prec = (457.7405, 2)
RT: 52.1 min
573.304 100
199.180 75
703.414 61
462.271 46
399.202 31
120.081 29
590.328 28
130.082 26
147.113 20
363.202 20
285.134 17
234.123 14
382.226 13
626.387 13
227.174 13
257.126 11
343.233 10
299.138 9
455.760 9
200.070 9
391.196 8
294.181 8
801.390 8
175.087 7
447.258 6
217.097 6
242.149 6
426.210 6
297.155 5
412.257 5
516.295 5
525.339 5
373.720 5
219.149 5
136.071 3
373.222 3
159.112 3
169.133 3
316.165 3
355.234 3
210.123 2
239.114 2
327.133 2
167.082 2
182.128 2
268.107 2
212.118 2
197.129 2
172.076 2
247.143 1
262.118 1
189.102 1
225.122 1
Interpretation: ILQVS(+79.97)FK 0.99
Chemical formula: C40H68N9O13P
Calculated monoisotopic mass: 913.4674 Da
Precursor mass error: -1.1 ppm
Cleavages seen: 5 of 6
Protein: ELAV-like protein 1 (ELAVL1, Q15717)
Residues: 314-320
Taxon: Homo sapiens
Order not shown by the fragments: V4-S5
Peak labels: a2 at 199.180, y6-H3PO4 at 703.414, y4-H3PO4 at 462.271, immonium F at 120.081, y5-H3PO4 at 590.328, y1 at 147.113, y3-H3PO4 at 363.202, b2 at 227.174, y2 at 294.181, y6 at 801.390, internal LQ at 242.149, b3 at 355.234

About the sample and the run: Source organism: Homo sapiens. Experimental condition: material: cancer cell line. Protease for the digest: trypsin. Measurements were performed with Q Exactive Plus as the instrument.